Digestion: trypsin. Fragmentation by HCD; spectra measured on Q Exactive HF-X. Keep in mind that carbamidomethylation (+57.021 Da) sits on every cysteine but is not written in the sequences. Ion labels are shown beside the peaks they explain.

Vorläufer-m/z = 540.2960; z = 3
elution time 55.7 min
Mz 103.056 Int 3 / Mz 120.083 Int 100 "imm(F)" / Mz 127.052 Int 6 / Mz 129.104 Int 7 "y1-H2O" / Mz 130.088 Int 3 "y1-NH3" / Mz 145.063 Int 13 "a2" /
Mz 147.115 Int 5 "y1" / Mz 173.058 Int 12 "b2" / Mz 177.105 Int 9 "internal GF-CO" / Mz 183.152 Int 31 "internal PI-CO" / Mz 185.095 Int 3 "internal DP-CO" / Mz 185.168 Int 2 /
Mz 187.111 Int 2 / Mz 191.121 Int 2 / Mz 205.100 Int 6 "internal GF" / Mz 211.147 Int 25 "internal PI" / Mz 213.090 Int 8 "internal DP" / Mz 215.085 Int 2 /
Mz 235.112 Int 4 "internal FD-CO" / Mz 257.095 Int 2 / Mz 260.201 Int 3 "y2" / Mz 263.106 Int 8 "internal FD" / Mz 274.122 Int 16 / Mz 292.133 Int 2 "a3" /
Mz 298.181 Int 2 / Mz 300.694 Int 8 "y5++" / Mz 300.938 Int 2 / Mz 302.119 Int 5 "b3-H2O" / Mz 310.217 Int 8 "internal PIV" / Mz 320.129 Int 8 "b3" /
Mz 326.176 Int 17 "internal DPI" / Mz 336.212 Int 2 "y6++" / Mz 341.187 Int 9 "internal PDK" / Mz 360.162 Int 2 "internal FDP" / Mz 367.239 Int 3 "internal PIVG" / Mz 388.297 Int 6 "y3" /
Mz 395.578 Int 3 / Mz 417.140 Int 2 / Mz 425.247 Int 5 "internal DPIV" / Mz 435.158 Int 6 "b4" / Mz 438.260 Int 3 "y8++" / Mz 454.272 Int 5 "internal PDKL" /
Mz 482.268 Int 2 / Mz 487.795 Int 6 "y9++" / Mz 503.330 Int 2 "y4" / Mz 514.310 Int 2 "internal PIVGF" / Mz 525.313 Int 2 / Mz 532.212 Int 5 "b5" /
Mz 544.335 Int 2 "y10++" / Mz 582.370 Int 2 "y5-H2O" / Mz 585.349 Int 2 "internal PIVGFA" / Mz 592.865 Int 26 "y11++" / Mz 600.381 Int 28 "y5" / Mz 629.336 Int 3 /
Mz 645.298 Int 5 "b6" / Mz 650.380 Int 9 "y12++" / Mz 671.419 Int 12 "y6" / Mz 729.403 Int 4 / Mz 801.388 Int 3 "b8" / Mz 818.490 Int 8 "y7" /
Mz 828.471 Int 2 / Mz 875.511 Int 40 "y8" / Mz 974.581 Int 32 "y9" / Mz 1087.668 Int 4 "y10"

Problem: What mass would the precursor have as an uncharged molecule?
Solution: Taking the proton mass 1.00728 off the m/z and then multiplying by 3 gives 1617.866 Da.

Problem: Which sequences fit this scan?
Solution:
* DGFDPIVGFAPDKLK (99%)